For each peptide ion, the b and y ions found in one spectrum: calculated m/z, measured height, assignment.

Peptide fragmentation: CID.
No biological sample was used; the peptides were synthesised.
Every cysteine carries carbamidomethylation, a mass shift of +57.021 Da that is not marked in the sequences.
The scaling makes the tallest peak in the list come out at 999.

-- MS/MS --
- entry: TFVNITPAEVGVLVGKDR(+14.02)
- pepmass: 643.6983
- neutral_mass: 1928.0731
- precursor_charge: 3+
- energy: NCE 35
<p m="249.123" h="170"/> "b2"
<p m="348.192" h="70"/> "b3"
<p m="462.235" h="40"/> "b4"
<p m="489.278" h="10"/> "y4"
<p m="575.319" h="150"/> "b5"
<p m="627.364" h="180"/> "y12^2+"
<p m="676.366" h="20"/> "b6"
<p m="677.888" h="739"/> "y13^2+"
<p m="734.430" h="330"/> "y14^2+"
<p m="791.452" h="999"/> "y15^2+"
<p m="840.986" h="809"/> "y16^2+"
<p m="870.980" h="10"/> "b17^2+"

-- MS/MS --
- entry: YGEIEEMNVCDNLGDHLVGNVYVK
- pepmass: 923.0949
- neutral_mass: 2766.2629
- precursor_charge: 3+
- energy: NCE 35
<p m="350.135" h="120"/> "b3"
<p m="409.245" h="20"/> "y3"
<p m="463.219" h="70"/> "b4"
<p m="514.798" h="30"/> "y9^2+"
<p m="572.311" h="10"/> "y10^2+"
<p m="592.261" h="50"/> "b5"
<p m="600.822" h="70"/> "y11^2+"
<p m="657.364" h="30"/> "y12^2+"
<p m="679.377" h="90"/> "y6"
<p m="714.386" h="110"/> "y13^2+"
<p m="721.304" h="70"/> "b6"
<p m="771.899" h="120"/> "y14^2+"
<p m="778.446" h="90"/> "y7"
<p m="852.344" h="649"/> "b7"
<p m="891.530" h="60"/> "y8"
<p m="901.449" h="290"/> "y16^2+"
<p m="938.877" h="30"/> "b16^2+"
<p m="958.470" h="609"/> "y17^2+"
<p m="966.387" h="40"/> "b8"
<p m="995.419" h="40"/> "b17^2+"
<p m="1023.990" h="599"/> "y18^2+"
<p m="1028.589" h="40"/> "y9"
<p m="1044.954" h="20"/> "b18^2+"
<p m="1065.456" h="80"/> "b9"
<p m="1088.512" h="729"/> "y19^2+"
<p m="1130.486" h="10"/> "b20^2+"
<p m="1153.033" h="999"/> "y20^2+"
<p m="1180.020" h="20"/> "b21^2+"
<p m="1200.637" h="70"/> "y11"
<p m="1209.575" h="380"/> "y21^2+"
<p m="1225.486" h="30"/> "b10"
<p m="1261.552" h="20"/> "b22^2+"
<p m="1274.096" h="40"/> "y22^2+"
<p m="1302.607" h="60"/> "y23^2+"
<p m="1311.086" h="10"/> "b23^2+"
<p m="1340.513" h="40"/> "b11"
<p m="1427.764" h="30"/> "y13"
<p m="1454.556" h="10"/> "b12"
<p m="1567.640" h="10"/> "b13"

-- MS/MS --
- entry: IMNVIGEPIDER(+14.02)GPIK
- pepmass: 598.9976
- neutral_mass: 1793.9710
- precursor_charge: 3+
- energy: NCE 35
<p m="245.132" h="90"/> "b2"
<p m="357.250" h="20"/> "y3"
<p m="359.175" h="90"/> "b3"
<p m="458.243" h="160"/> "b4"
<p m="519.801" h="70"/> "y9^2+"
<p m="571.327" h="140"/> "b5"
<p m="584.388" h="110"/> "y5"
<p m="612.833" h="689"/> "y11^2+"
<p m="628.349" h="10"/> "b6"
<p m="669.375" h="639"/> "y12^2+"
<p m="713.430" h="20"/> "y6"
<p m="718.909" h="280"/> "y13^2+"
<p m="757.391" h="10"/> "b7"
<p m="768.398" h="10"/> "b14^2+"
<p m="775.930" h="999"/> "y14^2+"
<p m="824.940" h="20"/> "b15^2+"
<p m="841.451" h="190"/> "y15^2+"

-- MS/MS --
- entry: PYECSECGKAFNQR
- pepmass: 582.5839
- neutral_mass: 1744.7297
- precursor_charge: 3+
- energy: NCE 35
<p m="261.123" h="70"/> "b2"
<p m="390.166" h="50"/> "b3"
<p m="410.725" h="20"/> "y7^2+"
<p m="417.220" h="40"/> "y3"
<p m="490.740" h="130"/> "y8^2+"
<p m="550.197" h="50"/> "b4"
<p m="555.261" h="30"/> "y9^2+"
<p m="564.289" h="90"/> "y4"
<p m="598.777" h="70"/> "y10^2+"
<p m="635.326" h="120"/> "y5"
<p m="678.793" h="300"/> "y11^2+"
<p m="743.314" h="999"/> "y12^2+"
<p m="766.271" h="30"/> "b6"
<p m="820.442" h="20"/> "y7"
<p m="824.846" h="579"/> "y13^2+"
<p m="980.473" h="10"/> "y8"

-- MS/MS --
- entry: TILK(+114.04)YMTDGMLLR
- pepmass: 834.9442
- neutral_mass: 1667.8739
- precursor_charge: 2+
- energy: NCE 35
<p m="288.203" h="60"/> "y2"
<p m="328.223" h="50"/> "b3"
<p m="401.287" h="140"/> "y3"
<p m="432.736" h="10"/> "b6^2+"
<p m="483.260" h="10"/> "b7^2+"
<p m="532.328" h="70"/> "y4"
<p m="540.773" h="20"/> "b8^2+"
<p m="570.361" h="220"/> "b4"
<p m="589.349" h="380"/> "y5"
<p m="671.336" h="440"/> "y10^2+"
<p m="691.346" h="20"/> "b11^2+"
<p m="704.376" h="320"/> "y6"
<p m="727.878" h="999"/> "y11^2+"
<p m="733.424" h="220"/> "b5"
<p m="747.888" h="20"/> "b12^2+"
<p m="784.420" h="40"/> "y12^2+"
<p m="805.424" h="440"/> "y7"
<p m="864.465" h="170"/> "b6"
<p m="936.464" h="529"/> "y8"
<p m="965.512" h="130"/> "b7"
<p m="1080.539" h="210"/> "b8"
<p m="1099.527" h="959"/> "y9"
<p m="1137.561" h="30"/> "b9"
<p m="1268.601" h="100"/> "b10"
<p m="1341.665" h="120"/> "y10"
<p m="1381.685" h="90"/> "b11"
<p m="1454.749" h="60"/> "y11"
<p m="1494.770" h="130"/> "b12"